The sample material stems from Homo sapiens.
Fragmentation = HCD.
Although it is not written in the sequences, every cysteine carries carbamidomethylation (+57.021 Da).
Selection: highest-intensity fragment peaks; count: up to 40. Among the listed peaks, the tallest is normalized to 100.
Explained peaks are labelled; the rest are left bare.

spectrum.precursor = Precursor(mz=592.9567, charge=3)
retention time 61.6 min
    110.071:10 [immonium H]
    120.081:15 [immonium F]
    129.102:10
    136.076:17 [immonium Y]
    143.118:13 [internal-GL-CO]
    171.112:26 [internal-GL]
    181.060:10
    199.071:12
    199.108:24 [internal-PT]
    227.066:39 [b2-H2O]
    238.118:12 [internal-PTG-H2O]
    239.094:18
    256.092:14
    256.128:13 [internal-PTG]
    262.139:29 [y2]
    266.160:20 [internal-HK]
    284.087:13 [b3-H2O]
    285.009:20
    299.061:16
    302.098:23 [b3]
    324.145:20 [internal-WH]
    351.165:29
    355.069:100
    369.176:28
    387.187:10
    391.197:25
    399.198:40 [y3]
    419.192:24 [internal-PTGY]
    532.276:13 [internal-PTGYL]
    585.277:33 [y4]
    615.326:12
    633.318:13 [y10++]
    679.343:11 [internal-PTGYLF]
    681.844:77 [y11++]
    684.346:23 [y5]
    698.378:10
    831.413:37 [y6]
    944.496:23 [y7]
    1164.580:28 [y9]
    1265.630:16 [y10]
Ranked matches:
1. EDGLPTGYLFVWHKD, very high
Modifications: none
Chemical formula: C84H117N19O24
Monoisotopic mass: 1775.8519 Da
Precursor mass error: -2.0 ppm
Share of listed intensity explained: 66%
Bonds covered: 10 of 14
Protein's organism: Homo sapiens
Neutral mass: 1775.848 Da